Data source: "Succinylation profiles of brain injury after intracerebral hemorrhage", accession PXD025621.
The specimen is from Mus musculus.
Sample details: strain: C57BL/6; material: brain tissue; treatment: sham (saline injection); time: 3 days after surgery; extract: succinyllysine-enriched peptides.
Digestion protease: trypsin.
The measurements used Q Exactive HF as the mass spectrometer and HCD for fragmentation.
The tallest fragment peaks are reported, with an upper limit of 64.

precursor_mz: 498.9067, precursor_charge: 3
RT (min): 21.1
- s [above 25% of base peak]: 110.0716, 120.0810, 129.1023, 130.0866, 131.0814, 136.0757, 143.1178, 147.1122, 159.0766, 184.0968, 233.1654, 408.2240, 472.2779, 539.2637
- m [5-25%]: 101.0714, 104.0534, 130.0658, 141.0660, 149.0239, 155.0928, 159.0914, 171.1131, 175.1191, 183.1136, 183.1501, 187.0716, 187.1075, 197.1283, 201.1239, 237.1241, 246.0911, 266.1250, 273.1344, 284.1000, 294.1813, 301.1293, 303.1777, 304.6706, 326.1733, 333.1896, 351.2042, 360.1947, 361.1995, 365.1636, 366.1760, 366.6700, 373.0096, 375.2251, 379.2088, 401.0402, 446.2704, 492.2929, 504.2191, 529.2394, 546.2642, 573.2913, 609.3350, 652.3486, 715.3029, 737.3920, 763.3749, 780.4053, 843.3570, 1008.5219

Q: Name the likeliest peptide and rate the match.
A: DAYHK(+100.02)QIMGGFK
Chance of being right: 0.99

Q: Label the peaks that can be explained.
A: immonium Q at 101.07, immonium M at 104.05, immonium H at 110.07, immonium F at 120.08, y1-H2O at 129.10, y1-NH3 at 130.09, immonium Y at 136.08, y1 at 147.11, a2 at 159.08, b2 at 187.07, internal-MGG at 246.09, internal-YH-CO at 273.13, y2 at 294.18, internal-YH at 301.13, y3 at 351.20, internal-HK(+100.02) at 366.18, y4 at 408.22, internal-YHK(+100.02) at 529.24, y5 at 539.26, y9 2+ at 573.29, y6 at 652.35, b5 at 715.30, y7-NH3 at 763.37, y7 at 780.41, b6 at 843.36, y8 at 1008.52
Probably mixed in: FIQYLASR (2+), giving y1 at 175.12, y3 at 333.19, y4 at 446.27, y5 at 609.34, y6 at 737.39